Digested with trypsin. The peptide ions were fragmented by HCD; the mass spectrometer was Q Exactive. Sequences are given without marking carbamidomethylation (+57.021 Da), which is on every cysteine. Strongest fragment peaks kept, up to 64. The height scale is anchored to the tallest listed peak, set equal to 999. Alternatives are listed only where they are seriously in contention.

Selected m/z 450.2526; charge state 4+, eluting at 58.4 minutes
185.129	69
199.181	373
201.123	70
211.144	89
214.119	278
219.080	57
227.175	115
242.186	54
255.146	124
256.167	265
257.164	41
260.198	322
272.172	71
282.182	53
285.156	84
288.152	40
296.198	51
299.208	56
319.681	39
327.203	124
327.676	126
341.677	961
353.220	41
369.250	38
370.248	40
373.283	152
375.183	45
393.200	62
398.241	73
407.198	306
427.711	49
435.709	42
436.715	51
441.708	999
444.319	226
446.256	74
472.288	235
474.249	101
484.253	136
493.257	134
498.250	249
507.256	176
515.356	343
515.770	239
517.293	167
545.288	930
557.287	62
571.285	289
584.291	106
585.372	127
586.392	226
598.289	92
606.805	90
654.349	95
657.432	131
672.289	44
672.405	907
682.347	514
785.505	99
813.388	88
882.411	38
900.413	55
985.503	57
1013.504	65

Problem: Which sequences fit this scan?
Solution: {"RMSVAHMSLQAAAALLK": "very strong, 99%"}

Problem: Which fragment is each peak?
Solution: 260.198 [y2], 373.283 [y3], 444.319 [y4], 515.356 [y5], 586.392 [y6], 657.432 [y7], 288.152 [b2], 375.183 [b3], 474.249 [b4], 545.288 [b5], 682.347 [b6], 341.677 [b6^2], 813.388 [b7], 407.198 [b7^2], 900.413 [b8], 1013.504 [b9], 507.256 [b9^2], 571.285 [b10^2], 606.805 [b11^2], 242.186 [y2-H2O], 882.411 [b8-H2O], 441.708 [b8-H2O^2], 498.250 [b9-H2O^2], 598.289 [b11-NH3^2], 446.256 [a4], 517.293 [a5], 654.349 [a6], 985.503 [a9], 185.129 [int(AL)], 199.181 [int(LL-CO)], 201.123 [int(SL)], 214.119 [int(AAA)], 219.080 [int(MS)], 227.175 [int(LL)], 256.167 [int(AAL)], 285.156 [int(AAAA)], 327.203 [int(AAAL)], 369.250 [int(AALL)]

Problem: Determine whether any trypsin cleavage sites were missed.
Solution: 1, namely after R1.

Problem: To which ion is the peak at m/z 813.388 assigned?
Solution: At m/z 813.388: b7, corresponding to the first 7 residues (RMSVAHM), charge 1+.

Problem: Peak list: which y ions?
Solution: y2, y3, y4, y5, y6 and y7.

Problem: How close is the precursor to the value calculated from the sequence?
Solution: That is an error of +3.3 ppm, since the calculated m/z is 450.2511.